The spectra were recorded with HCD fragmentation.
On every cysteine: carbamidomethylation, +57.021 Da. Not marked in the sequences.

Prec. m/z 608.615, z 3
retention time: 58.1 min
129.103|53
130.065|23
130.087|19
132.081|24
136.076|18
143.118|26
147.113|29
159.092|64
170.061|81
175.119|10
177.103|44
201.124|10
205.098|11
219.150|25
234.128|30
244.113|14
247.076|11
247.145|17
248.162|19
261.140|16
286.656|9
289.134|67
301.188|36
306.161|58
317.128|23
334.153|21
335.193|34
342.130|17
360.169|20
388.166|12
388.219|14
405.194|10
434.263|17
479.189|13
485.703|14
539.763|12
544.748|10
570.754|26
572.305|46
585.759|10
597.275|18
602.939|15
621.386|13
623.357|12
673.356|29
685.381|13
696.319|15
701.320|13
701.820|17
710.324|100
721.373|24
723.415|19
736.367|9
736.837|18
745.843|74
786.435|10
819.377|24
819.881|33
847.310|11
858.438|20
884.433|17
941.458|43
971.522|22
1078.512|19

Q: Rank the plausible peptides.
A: WFAPEDHGYGTEVSTK [high, 99%]

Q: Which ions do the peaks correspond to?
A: {"710.324": "y13^2", "745.843": "y14^2", "159.092": "imm. W", "306.161": "a2", "129.103": "y1-H2O", "941.458": "y9", "335.193": "y3", "819.881": "y15^2 13C", "147.113": "y1", "819.377": "y15^2", "721.373": "y7", "334.153": "b2", "130.087": "y1-NH3", "248.162": "y2", "1078.512": "y10", "736.837": "y14-H2O^2", "136.076": "imm. Y", "597.275": "y11^2", "884.433": "y8", "342.130": "PED internal", "434.263": "y4", "701.820": "y13-H2O^2 13C", "602.939": "prec-NH3^3", "479.189": "PEDH internal", "701.320": "y13-H2O^2", "539.763": "y10^2", "405.194": "b3"}

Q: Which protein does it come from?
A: ATP-dependent DNA/RNA helicase DHX36 (DHX36, Q9H2U1), residues 116 to 131.

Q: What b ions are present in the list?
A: b2 and b3.

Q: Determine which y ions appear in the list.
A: y1, y2, y3, y4, y7, y8, y9, y10, y11, y13, y14 and y15.